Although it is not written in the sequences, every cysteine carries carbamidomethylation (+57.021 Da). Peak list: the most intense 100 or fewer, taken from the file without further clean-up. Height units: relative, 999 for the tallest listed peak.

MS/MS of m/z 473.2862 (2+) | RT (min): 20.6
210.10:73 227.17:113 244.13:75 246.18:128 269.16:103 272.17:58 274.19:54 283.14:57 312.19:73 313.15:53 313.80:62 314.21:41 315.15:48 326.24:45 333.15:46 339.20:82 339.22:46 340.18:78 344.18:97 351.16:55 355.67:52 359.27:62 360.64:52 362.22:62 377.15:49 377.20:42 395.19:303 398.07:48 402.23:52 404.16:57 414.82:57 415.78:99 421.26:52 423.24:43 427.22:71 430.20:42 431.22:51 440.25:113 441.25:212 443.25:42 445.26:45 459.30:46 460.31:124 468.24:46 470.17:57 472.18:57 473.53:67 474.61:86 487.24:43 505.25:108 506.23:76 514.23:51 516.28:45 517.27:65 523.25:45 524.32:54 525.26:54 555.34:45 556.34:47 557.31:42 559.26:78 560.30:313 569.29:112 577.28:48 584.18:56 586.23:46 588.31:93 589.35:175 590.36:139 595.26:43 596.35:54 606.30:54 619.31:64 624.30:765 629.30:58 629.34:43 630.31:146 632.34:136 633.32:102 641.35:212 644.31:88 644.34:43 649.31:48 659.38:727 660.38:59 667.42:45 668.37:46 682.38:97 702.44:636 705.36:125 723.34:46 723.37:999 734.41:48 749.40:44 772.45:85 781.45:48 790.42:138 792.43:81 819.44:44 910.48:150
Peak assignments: 246.18 y2 +VK, 359.27 y3 +L, 460.31 y4 +T, 589.35 y5 +E, 702.44 y6 +L, 415.78 y7^2 +K, 244.13 b2 +DK, 339.20 b3-18, 340.18 b3-17, 468.24 b4-18, 569.29 b5-18, 682.38 b6-18, 781.45 b7-18
Top hit: DKLETLVK (prob. 0.99)
PTMs: none
Chemical formula: C42H76N10O14
Theoretical neutral mass: 944.5542 Da
Precursor error: +3.8 ppm
Bond coverage: 6 of 7
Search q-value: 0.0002
Species: Brucella abortus
Measured neutral mass: 944.558 Da
Order taken from the database: V7-K8

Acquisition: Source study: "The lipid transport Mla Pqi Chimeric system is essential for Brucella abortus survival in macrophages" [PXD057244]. The biological source of the sample is Brucella abortus. Conditions of this sample: material: cell lysate; extract: Strep-tag affinity pull-down of MpcA (MagStrep XT beads). Protease for the digest: trypsin. Measured on timsTOF Pro.